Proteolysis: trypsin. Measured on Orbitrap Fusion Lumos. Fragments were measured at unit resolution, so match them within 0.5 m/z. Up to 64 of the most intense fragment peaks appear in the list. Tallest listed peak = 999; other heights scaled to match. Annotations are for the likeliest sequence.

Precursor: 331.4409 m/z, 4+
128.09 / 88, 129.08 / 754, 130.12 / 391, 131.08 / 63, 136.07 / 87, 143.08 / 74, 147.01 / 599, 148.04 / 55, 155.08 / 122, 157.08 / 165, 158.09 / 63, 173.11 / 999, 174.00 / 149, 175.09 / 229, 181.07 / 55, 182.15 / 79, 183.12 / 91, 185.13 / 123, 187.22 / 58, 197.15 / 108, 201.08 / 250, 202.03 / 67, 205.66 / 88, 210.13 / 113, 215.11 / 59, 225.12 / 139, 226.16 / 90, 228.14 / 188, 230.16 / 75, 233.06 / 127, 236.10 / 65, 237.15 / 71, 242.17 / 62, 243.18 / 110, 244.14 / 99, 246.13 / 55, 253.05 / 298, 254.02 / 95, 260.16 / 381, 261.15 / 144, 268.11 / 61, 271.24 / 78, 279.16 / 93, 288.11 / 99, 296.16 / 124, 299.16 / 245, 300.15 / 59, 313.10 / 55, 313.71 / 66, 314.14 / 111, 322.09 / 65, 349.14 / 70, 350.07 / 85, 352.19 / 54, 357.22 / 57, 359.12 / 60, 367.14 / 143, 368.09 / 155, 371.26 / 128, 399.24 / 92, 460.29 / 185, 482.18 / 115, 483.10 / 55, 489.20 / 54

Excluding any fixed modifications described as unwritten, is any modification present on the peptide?
No, none.

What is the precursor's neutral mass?
1321.734 Da; that is (m/z − 1.00728) times 4.

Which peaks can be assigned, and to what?
m/z 147.01: y1+ +K
m/z 260.16: y2+ +I
m/z 489.20: y4+ +DN
m/z 371.26: y6++ +DH
m/z 228.14: b2+ +VK
m/z 299.16: b3+ +A
m/z 129.08: y1-H2O+
m/z 210.13: b2-H2O+
m/z 271.24: a3+

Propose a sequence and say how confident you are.
VKAALVDHDNIK
Confidence in the match: 0.99

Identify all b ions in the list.
b2 and b3.